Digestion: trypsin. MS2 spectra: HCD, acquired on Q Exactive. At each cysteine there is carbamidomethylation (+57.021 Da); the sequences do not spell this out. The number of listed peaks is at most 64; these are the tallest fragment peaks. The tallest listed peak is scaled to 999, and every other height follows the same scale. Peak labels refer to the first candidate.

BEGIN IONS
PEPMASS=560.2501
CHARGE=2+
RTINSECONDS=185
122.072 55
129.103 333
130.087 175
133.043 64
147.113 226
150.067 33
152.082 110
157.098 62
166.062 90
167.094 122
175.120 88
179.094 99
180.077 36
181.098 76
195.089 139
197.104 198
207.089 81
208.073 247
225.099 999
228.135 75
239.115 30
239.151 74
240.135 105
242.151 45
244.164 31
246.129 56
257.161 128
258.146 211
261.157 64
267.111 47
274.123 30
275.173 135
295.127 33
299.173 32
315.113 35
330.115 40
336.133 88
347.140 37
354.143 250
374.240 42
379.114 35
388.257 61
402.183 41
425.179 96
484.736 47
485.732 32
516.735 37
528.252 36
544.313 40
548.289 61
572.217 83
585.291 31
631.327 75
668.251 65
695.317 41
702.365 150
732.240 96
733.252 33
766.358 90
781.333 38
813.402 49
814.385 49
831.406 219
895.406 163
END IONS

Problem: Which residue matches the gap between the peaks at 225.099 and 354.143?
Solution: The residue mass of glutamate (E) is 129.043, which matches the gap of 129.044.

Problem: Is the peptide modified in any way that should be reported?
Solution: Yes. To be listed: oxidation on M5.

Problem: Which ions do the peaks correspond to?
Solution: 147.113 = y1, 275.173 = y2, 388.257 = y3, 548.289 = y4, 766.358 = y6, 895.406 = y7, 516.735 = y8++, 225.099 = b2, 354.143 = b3, 425.179 = b4, 572.217 = b5, 732.240 = b6, 129.103 = y1-H2O, 130.087 = y1-NH3, 257.161 = y2-H2O, 258.146 = y2-NH3, 631.327 = y5-CH4SO, 702.365 = y6-CH4SO, 831.406 = y7-CH4SO, 484.736 = y8-CH4SO++, 207.089 = b2-H2O, 336.133 = b3-H2O, 668.251 = b6-CH4SO, 781.333 = b7-CH4SO, 197.104 = a2, 528.252 = prec-CH4SO++, 239.115 = HE-CO internal, 242.151 = IQ internal, 246.129 = CI-CO internal, 267.111 = HE internal, 274.123 = CI internal, 379.114 = AM(ox)C internal, 402.183 = CIQ internal, 133.043 = imm C(cam)

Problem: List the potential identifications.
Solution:
1. SHEAM(ox)CIQK: 99%